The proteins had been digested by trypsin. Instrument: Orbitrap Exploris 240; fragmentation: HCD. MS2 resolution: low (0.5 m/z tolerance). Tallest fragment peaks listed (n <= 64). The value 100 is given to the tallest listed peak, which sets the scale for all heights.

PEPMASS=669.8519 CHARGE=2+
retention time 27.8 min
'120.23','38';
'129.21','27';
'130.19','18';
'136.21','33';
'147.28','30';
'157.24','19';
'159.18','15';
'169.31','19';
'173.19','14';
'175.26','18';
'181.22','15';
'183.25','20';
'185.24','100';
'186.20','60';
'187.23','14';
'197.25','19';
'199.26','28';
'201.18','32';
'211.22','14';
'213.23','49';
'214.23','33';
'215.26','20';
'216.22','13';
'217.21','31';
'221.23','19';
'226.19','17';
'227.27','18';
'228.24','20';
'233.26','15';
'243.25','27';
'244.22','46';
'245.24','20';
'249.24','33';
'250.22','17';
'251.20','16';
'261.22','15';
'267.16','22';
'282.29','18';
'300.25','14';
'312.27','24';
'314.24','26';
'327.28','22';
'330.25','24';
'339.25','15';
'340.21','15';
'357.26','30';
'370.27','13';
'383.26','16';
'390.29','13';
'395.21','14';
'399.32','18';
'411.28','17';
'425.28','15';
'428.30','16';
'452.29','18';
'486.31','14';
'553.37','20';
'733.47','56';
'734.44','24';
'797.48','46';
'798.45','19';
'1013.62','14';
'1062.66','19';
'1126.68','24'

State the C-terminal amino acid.
Lysine (K).

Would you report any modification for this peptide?
Yes, namely oxidation on M7.

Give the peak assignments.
{"y1": 147.28, "y3": 395.21, "y4": 452.29, "y5": 553.37, "y7": 797.48, "y7++": 399.32, "y10": 1126.68, "b2": 213.23, "b3": 300.25, "y1-H2O": 129.21, "b3-H2O": 282.29, "b4-H2O": 411.28, "a2": 185.24, "imm. F": 120.23, "y7 isotope": 798.45}

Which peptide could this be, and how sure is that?
1) VLSELPM[Oxidation]TGTFK (very strong)